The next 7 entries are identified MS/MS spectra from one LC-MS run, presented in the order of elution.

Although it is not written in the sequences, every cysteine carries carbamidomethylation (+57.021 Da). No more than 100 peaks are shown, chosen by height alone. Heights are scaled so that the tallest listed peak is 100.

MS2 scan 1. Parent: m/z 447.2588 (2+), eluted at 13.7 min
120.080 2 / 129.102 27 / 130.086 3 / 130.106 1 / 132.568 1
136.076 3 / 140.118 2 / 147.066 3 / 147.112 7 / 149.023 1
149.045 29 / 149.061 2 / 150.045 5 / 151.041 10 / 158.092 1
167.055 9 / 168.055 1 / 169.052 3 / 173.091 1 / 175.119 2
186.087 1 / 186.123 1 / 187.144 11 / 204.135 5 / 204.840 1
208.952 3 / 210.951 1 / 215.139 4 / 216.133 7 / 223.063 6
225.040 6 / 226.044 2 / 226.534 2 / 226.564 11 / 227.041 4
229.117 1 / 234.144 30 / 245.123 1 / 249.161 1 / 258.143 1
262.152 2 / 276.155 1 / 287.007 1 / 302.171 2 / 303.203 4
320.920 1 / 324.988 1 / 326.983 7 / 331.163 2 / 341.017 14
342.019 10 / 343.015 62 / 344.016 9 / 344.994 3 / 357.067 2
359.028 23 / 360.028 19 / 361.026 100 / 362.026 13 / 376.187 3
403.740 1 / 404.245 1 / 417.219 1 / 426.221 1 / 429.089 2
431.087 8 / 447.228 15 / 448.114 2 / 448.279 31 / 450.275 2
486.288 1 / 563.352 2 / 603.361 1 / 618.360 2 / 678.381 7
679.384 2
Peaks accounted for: 120.080: immonium F; 129.102: y_1-H2O; 130.086: y_1-NH3; 130.106: y_1-H2O M+1; 147.112: y_1; 186.123: y_2-H2O; 204.135: y_2; 216.133: b_2; 303.203: y_3; 331.163: b_3; 403.740: y_7++; 450.275: y_4; 563.352: y_5; 678.381: y_6; 679.384: y_6 M+1
Peptide matches: {"SKDLFVGK": "probable"}

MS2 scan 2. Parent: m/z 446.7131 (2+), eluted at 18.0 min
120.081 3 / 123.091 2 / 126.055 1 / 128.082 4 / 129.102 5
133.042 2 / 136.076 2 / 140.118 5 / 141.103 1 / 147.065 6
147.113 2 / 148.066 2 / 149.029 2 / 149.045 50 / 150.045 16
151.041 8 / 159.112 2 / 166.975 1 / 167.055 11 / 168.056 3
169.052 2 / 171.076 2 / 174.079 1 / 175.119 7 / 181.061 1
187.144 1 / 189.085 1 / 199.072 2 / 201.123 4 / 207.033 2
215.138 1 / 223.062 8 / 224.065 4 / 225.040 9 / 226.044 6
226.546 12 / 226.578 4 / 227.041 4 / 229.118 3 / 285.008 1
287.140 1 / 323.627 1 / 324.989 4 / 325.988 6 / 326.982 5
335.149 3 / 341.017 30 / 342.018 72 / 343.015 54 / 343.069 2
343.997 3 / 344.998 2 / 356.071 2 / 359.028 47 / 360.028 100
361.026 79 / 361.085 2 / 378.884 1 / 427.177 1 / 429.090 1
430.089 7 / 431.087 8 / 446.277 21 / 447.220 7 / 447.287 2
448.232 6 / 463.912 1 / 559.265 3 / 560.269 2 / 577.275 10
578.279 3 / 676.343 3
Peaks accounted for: 133.042: immonium C(cam); 175.119: y_1; 189.085: a_2; 199.072: b_2-H2O; 335.149: y_2; 427.177: b_4-H2O; 559.265: y_4-H2O; 560.269: y_4-H2O M+1; 577.275: y_4; 578.279: y_4 M+1; 676.343: y_5
Peptide matches: {"ESVELCR": "probable"}

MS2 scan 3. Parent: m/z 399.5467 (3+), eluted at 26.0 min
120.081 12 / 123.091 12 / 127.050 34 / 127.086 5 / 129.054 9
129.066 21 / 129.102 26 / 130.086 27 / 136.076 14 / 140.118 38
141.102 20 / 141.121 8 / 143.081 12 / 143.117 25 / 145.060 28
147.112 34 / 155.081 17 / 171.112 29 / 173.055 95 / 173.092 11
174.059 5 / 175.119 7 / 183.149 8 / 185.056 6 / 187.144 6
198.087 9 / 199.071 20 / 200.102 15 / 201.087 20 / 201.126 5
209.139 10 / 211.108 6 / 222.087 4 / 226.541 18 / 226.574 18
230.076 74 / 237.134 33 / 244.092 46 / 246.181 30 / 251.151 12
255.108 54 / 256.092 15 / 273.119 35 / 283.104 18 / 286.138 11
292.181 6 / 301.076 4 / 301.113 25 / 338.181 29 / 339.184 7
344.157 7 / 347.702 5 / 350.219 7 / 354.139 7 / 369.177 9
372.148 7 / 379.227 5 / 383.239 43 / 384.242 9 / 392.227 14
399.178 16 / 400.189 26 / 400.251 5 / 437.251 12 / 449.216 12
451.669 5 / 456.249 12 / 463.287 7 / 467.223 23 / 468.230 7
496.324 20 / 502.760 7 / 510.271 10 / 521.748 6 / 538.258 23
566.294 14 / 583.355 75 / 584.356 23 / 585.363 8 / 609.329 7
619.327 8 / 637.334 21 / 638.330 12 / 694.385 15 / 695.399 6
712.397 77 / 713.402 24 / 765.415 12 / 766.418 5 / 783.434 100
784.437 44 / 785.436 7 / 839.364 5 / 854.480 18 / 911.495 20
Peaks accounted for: 129.102: y_1-H2O; 130.086: y_1-NH3; 143.117: a_2; 147.112: y_1; 171.112: b_2; 200.102: int(GAA); 230.076: int(GDG); 244.092: int(DGA); 246.181: y_2; 286.138: b_3; 292.181: y_5++; 301.113: int(GDGA); 338.181: int(SLH); 339.184: int(SLH) M+1; 347.702: y_6-H2O++; 350.219: int(LHV); 383.239: y_3; 384.242: y_3 M+1; 392.227: y_7++; 437.251: int(SLHV); 456.249: y_9++; 467.223: b_6-H2O; 468.230: b_6-H2O M+1; 496.324: y_4; 583.355: y_5; 584.356: y_5 M+1; 585.363: y_5 M+2; 694.385: y_6-H2O; 712.397: y_6; 713.402: y_6 M+1; 765.415: y_7-H2O; 766.418: y_7-H2O M+1; 783.434: y_7; 784.437: y_7 M+1; 785.436: y_7 M+2; 854.480: y_8; 911.495: y_9
Peptide matches: {"LGDGAAESLHVK": "secure"}

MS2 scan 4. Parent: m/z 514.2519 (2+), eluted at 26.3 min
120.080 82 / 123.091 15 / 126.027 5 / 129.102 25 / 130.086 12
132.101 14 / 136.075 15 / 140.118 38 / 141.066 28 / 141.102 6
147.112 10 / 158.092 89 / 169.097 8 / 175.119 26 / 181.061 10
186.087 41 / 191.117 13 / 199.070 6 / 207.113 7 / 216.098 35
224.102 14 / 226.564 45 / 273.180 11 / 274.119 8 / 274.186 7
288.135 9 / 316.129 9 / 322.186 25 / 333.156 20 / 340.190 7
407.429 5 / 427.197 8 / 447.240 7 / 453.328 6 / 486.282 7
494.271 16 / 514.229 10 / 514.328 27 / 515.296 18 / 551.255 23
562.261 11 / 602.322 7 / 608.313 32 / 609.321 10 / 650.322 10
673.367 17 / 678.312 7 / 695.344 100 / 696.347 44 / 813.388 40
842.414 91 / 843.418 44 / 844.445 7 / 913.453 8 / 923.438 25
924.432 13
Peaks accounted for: 120.080: immonium F; 136.075: immonium Y; 158.092: a_2; 175.119: y_1; 186.087: b_2; 316.129: b_3-NH3; 333.156: b_3; 494.271: y_4; 608.313: y_5; 609.321: y_5 M+1; 695.344: y_6; 696.347: y_6 M+1; 842.414: y_7; 843.418: y_7 M+1; 913.453: y_8
Peptide matches: {"NAFSNGYVR": "secure"}

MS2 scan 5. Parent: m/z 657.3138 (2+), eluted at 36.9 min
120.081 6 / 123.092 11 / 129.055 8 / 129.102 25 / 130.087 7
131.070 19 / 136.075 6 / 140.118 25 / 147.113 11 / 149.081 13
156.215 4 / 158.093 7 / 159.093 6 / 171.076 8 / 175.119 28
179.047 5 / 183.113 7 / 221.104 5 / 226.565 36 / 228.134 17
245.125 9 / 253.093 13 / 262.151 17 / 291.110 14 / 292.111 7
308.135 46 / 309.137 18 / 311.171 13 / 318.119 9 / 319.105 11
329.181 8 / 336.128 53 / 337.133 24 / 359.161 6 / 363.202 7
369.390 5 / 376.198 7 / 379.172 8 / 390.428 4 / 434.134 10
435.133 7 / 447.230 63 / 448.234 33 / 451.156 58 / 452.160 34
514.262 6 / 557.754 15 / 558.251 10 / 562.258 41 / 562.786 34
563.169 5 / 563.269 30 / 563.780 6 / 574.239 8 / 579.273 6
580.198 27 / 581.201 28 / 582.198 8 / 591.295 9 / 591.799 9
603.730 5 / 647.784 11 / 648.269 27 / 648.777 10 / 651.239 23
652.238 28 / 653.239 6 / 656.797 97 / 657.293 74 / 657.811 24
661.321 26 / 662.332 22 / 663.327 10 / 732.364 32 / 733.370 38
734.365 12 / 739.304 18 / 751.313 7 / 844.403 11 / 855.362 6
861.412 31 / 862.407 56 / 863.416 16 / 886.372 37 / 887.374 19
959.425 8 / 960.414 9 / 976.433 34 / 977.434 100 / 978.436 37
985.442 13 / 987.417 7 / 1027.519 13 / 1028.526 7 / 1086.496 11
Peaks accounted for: 120.081: immonium F; 158.093: y_1-NH3; 175.119: y_1; 228.134: b_2; 245.125: y_2-NH3; 262.151: y_2; 311.171: b_3-H2O; 329.181: b_3; 363.202: y_3; 579.273: y_5; 739.304: y_6; 886.372: y_7; 887.374: y_7 M+1; 985.442: y_8; 1086.496: y_9
Peptide matches: {"LNTVFCTDTSR": "secure"}

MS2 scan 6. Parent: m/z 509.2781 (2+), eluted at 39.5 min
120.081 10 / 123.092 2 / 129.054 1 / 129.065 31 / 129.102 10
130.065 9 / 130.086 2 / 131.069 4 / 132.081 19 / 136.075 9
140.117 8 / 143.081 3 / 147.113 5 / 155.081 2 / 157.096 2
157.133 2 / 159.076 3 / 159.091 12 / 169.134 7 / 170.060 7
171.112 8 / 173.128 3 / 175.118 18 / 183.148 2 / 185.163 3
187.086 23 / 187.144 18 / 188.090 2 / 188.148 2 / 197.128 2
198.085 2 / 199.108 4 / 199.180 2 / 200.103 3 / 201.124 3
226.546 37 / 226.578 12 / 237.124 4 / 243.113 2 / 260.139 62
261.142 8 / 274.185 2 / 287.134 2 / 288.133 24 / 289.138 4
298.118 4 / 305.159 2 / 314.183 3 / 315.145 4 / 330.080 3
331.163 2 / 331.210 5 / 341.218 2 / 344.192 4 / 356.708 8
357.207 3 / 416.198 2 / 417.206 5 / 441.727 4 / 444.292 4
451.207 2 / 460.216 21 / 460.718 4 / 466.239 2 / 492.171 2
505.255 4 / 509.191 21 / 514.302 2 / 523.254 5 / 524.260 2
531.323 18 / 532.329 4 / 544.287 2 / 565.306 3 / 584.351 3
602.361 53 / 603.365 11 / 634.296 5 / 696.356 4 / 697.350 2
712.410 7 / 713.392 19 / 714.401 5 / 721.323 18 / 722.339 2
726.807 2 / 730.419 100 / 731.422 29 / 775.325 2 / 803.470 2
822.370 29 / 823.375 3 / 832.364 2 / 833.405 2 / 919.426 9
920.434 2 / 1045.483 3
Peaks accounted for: 129.102: int(GV-CO); 157.096: int(GV); 159.076: int(AS); 159.091: immonium W; 171.112: int(LG); 173.128: int(SL-CO); 175.118: y_1; 200.103: int(QA); 201.124: int(SL); 260.139: a_2; 261.142: a_2 M+1; 274.185: y_2; 287.134: int(QAS); 288.133: b_2; 289.138: b_2 M+1; 314.183: y_3-NH3; 315.145: int(WQ); 331.210: y_3; 356.708: y_7-H2O++; 357.207: y_7-H2O++ M+1; 444.292: y_4; 514.302: y_5-NH3; 531.323: y_5; 532.329: y_5 M+1; 584.351: y_6-H2O; 602.361: y_6; 603.365: y_6 M+1; 712.410: y_7-H2O; 713.392: y_7-NH3; 714.401: y_7-NH3 M+1; 730.419: y_7; 731.422: y_7 M+1
Peptide matches: {"TWQASLGVR": "secure"}

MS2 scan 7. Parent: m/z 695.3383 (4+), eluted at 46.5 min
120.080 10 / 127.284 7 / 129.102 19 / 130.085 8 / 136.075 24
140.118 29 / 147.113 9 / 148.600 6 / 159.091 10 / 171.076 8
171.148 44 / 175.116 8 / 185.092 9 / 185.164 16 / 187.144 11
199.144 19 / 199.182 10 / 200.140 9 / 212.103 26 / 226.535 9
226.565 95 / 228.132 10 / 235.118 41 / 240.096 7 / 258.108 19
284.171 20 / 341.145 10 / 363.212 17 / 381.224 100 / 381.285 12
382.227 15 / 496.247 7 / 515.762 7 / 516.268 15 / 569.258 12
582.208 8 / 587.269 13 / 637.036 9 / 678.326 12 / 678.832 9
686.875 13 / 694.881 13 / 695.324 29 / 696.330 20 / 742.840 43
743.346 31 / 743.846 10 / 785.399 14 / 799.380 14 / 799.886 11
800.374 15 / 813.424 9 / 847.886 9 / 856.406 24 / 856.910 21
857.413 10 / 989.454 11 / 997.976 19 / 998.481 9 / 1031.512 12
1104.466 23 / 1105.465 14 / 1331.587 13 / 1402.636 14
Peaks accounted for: 120.080: immonium F; 129.102: y_1-H2O; 130.085: y_1-NH3; 147.113: y_1; 171.148: a_2; 199.144: b_2; 284.171: y_2; 363.212: y_3-H2O; 381.224: y_3; 382.227: y_3 M+1; 496.247: y_4; 678.326: y_11++; 678.832: y_11++ M+1; 742.840: y_12++; 743.346: y_12++ M+1; 743.846: y_12++ M+2; 785.399: b_7; 799.380: y_13++; 799.886: y_13++ M+1; 847.886: y_14-NH3++; 856.406: y_14++; 856.910: y_14++ M+1; 857.413: y_14++ M+2
Peptide matches: {"VVQETIDPNANIEFRPNTEDDPHK": "probable"}

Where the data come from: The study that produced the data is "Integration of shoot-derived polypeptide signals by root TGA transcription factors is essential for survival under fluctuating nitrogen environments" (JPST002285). The sample material stems from Arabidopsis thaliana. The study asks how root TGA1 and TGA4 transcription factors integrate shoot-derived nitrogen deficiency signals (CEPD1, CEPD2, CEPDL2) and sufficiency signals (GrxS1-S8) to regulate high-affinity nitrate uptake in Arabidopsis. Co-immunoprecipitation proteomics from Arabidopsis analysed on an Orbitrap Exploris 480. The protease used was trypsin. Acquisition details: instrument Orbitrap Exploris 480, fragmentation HCD.